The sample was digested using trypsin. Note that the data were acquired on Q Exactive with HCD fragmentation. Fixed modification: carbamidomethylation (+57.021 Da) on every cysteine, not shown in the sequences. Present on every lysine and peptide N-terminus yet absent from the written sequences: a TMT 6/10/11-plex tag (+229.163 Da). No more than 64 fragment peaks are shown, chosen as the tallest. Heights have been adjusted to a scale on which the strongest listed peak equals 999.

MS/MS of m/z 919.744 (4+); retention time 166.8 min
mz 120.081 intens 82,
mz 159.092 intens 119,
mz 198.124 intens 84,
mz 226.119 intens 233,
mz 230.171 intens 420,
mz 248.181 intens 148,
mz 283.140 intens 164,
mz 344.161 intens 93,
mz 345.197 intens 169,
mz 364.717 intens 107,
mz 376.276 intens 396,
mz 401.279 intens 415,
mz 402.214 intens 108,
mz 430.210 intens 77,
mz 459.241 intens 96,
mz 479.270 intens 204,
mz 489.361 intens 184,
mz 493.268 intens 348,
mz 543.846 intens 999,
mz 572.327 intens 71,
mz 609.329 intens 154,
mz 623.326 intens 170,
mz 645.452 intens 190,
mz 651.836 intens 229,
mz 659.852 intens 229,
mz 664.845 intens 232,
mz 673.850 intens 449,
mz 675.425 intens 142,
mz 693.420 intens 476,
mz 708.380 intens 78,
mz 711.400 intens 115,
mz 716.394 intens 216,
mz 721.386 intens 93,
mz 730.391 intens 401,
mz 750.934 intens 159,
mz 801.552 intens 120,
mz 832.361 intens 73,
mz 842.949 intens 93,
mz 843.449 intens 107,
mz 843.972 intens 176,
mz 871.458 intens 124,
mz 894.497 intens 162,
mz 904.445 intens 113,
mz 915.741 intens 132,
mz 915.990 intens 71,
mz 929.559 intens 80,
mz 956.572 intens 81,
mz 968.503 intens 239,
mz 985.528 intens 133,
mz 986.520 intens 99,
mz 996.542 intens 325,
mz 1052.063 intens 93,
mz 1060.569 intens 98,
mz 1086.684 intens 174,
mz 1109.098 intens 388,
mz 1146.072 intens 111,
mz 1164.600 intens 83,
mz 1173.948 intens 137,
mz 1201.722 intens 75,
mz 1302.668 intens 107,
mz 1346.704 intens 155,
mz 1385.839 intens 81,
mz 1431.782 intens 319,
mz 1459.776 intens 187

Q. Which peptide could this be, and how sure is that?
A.
* DNIRQEPYTLPQGFTWDALDLGDRGVLK - very high

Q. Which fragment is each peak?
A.
imm F 120.081
imm W 159.092
PQ-CO internal 198.124
PQ internal 226.119
tag ion 230.171
PQG internal 283.140
b1 345.197
b4++ 364.717
y1 376.276
y5++ 401.279
PQGF internal 430.210
b2 459.241
y2 489.361
b6++ 493.268
y8++ 543.846
b3 572.327
b8++ 623.326
y4 645.452
b9-H2O++ 664.845
b9++ 673.850
y11++ 693.420
b4-NH3 711.400
b10-H2O++ 721.386
b10++ 730.391
y12++ 750.934
y5 801.552
b12++ 842.949
b12++ iso1 843.449
y13++ 843.972
b13++ 871.458
y14++ 894.497
y7-NH3 956.572
b6-NH3 968.503
b6 985.528
b15-H2O++ 986.520
y16++ 996.542
y17-NH3++ 1052.063
y17++ 1060.569
y8 1086.684
y18++ 1109.098
b17++ 1146.072
y9 1201.722
b9 1346.704
y11 1385.839
a10 1431.782
b10 1459.776

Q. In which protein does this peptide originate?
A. Glycylpeptide N-tetradecanoyltransferase 1 (NMT1, P30419), residues 143 to 170.